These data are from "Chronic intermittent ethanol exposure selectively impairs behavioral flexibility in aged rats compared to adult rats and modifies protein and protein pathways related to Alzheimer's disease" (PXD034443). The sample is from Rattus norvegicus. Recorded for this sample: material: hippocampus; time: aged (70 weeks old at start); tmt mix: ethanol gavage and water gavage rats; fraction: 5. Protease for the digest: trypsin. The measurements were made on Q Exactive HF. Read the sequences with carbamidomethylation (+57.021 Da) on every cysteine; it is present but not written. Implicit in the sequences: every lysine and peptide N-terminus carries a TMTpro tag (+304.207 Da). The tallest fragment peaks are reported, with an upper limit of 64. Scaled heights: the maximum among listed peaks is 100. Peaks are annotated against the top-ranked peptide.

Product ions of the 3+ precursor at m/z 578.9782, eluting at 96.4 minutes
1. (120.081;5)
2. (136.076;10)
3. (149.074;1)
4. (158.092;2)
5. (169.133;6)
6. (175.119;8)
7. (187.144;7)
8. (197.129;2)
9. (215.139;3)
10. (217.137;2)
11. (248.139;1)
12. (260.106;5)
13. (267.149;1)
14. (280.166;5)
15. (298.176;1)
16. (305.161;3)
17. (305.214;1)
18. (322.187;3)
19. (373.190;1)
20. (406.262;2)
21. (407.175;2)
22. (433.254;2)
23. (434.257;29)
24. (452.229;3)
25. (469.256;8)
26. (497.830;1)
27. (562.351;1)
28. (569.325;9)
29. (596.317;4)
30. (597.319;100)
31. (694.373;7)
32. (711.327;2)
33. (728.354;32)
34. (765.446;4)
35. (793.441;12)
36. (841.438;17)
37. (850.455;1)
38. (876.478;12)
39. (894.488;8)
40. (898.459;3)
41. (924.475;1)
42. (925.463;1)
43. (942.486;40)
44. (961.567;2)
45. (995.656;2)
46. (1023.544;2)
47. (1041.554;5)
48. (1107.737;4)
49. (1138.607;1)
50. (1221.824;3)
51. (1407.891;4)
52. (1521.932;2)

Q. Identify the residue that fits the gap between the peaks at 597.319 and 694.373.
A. The observed gap, 97.054, agrees with the residue mass of proline (P), 97.053.

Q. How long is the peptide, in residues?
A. 11 residues in total.

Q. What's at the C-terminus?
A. R, arginine.

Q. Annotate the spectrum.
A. 175.119 y1 +R | 322.187 y2 +F | 469.256 y3 +F | 728.354 y5 +MQ | 841.438 y6 +L | 942.486 y7 +T | 1041.554 y8 +V | 434.257 b1 +E | 597.319 b2 +Y | 694.373 b3 +P | 793.441 b4 +V | 894.488 b5 +T | 1138.607 b7 +LM | 158.092 y1-NH3 | 305.161 y2-NH3 | 452.229 y3-NH3 | 711.327 y5-NH3 | 924.475 y7-H2O | 925.463 y7-NH3 | 1023.544 y8-H2O | 876.478 b5-H2O | 406.262 a1 | 569.325 a2 | 765.446 a4 | 169.133 internal PV-CO | 187.144 internal TL-CO | 197.129 internal PV | 215.139 internal TL | 260.106 internal MQ | 280.166 internal PVT-H2O | 298.176 internal PVT | 373.190 internal LMQ | 407.175 internal MQF | 120.081 immonium F | 136.076 immonium Y | 305.214 cleaved tag

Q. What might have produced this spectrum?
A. EYPVTLMQFFR [secure, 99%]

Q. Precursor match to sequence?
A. Since the calculated m/z is 578.9785, the error works out to -0.5 ppm.

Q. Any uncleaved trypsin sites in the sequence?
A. No, none.